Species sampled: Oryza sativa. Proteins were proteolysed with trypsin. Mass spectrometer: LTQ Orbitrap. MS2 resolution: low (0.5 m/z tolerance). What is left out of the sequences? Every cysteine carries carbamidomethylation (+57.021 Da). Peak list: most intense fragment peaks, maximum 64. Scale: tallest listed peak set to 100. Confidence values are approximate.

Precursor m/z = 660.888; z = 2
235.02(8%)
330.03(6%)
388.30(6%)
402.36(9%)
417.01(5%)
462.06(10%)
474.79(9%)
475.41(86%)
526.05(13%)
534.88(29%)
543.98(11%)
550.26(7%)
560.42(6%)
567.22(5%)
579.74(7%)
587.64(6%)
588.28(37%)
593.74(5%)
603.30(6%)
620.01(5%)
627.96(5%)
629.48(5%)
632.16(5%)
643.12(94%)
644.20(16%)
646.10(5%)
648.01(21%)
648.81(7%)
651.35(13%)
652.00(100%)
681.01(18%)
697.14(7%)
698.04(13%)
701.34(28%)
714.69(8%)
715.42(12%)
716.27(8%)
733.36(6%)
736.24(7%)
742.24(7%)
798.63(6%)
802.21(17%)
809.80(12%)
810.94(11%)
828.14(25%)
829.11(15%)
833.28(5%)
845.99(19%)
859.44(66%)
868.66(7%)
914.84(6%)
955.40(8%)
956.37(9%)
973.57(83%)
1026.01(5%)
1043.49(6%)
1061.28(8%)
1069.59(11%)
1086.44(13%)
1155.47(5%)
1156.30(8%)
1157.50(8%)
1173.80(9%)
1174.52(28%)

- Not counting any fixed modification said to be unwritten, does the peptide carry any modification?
  Negative.

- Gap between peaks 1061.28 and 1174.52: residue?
  That is a gap of 113.24, so it matches leucine or isoleucine (L/I) (residue mass 113.08).

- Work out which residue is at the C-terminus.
  Residue: lysine (K).

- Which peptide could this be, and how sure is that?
  FSINGTLLSQIK (confidence 99%)

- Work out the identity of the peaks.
  652.00 precursor-H2O(2+)
475.41 y4
973.57 y9
859.44 y8
588.28 y5
534.88 y10-H2O(2+)
1174.52 b11
701.34 y6
802.21 y7
1086.44 y10
715.42 b7-H2O
1069.59 y10-NH3
543.98 y10(2+)
462.06 b4
956.37 y9-NH3
1173.80 y11
235.02 b2
1061.28 b10
955.40 y9-H2O
388.30 y3
733.36 b7
1043.49 b10-H2O
330.03 b3-H2O
603.30 b6-NH3
620.01 b6
1155.47 y11-H2O

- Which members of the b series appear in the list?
  b2, b4, b6, b7, b10 and b11.

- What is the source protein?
  Uncharacterized protein (OsJ_29075, A3BY22), residues 323 to 334.

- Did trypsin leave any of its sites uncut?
  Missed cleavages: none.